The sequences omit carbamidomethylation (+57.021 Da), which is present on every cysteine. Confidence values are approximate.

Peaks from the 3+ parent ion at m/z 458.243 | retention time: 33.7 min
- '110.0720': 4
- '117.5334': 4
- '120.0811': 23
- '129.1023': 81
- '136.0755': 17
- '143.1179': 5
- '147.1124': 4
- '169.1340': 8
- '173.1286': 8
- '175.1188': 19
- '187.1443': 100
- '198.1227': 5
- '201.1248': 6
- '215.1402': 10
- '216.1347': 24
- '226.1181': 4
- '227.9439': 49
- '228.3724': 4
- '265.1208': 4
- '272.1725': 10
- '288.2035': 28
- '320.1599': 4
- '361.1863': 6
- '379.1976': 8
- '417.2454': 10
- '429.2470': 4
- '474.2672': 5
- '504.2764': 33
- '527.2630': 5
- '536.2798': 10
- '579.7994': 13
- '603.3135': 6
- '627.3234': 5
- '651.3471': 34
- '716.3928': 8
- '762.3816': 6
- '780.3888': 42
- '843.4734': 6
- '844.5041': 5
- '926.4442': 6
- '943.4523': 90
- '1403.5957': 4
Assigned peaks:
mz,ion
175.1188,y1 +R
288.2035,y2 +I
417.2454,y3 +E
504.2764,y4 +S
651.3471,y5 +F
780.3888,y6 +E
943.4523,y7 +Y
536.2798,y8++ +K
579.7994,y9++ +S
215.1402,b2 +TL
762.3816,y6-H2O
627.3234,y10-H2O++
187.1443,a2
173.1286,int LS-CO
198.1227,int SK-H2O
201.1248,int LS
216.1347,int SK
361.1863,int SKY-H2O
379.1976,int SKY
120.0811,imm. F
136.0755,imm. Y
Peptide: TLSKYEFSEIR (very high, 99%)
Elemental formula: C62H97N15O20; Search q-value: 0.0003; Precursor neutral mass: 1371.707 Da

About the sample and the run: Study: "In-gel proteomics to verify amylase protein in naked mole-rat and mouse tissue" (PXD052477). Species in the dataset: Mus musculus and Heterocephalus glaber. Sample details: extract: in-gel tryptic digest. The digesting enzyme was trypsin. Mass spectrometer: Orbitrap Exploris 480. Fragmentation method: HCD.